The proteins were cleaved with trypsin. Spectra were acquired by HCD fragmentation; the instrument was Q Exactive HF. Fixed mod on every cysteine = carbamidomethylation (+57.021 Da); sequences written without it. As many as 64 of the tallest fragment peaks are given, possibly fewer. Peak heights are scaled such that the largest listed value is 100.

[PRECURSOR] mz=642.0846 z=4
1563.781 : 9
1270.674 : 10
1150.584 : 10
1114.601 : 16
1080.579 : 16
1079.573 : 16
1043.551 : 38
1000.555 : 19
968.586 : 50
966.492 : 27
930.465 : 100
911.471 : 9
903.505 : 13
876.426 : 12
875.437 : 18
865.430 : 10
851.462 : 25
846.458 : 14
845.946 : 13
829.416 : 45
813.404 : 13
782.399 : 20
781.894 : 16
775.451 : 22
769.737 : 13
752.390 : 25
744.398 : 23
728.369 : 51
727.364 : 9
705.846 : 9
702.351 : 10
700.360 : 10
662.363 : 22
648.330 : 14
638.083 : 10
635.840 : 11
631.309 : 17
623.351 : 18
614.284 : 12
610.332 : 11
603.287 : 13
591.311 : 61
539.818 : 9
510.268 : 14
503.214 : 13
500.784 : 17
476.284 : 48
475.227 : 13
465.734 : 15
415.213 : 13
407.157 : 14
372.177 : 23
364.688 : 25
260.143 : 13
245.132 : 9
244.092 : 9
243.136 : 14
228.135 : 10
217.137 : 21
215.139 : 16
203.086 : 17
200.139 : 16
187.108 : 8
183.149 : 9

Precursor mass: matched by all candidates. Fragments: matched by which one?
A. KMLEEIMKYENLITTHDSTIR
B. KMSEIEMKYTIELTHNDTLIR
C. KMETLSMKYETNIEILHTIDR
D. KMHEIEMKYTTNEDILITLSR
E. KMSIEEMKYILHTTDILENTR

Answer: A
Matched b and y fragment ions: 19 for A, 1 for B, 1 for C, 2 for D and 2 for E.

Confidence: 99%
Labelled peaks: {"int NL-CO": 200.139, "int IT": 215.139, "int ML-CO": 217.137, "int NL": 228.135, "int LE": 243.136, "int EN": 244.092, "int ML": 245.132, "b2": 260.143, "y6++": 364.688, "int LEE": 372.177, "int YEN": 407.157, "y7++": 415.213, "y8++": 465.734, "y4": 476.284, "int MLEE": 503.214, "y5": 591.311, "b5-NH3": 614.284, "b5": 631.309, "y11++": 635.840, "y12++": 700.360, "b6-NH3": 727.364, "y6": 728.369, "b6": 744.398, "y13++": 781.894, "y13++ isotope": 782.399, "y7": 829.416, "y14++": 845.946, "b7": 875.437, "y15++": 911.471, "y8": 930.465, "y9": 1043.551, "y11": 1270.674}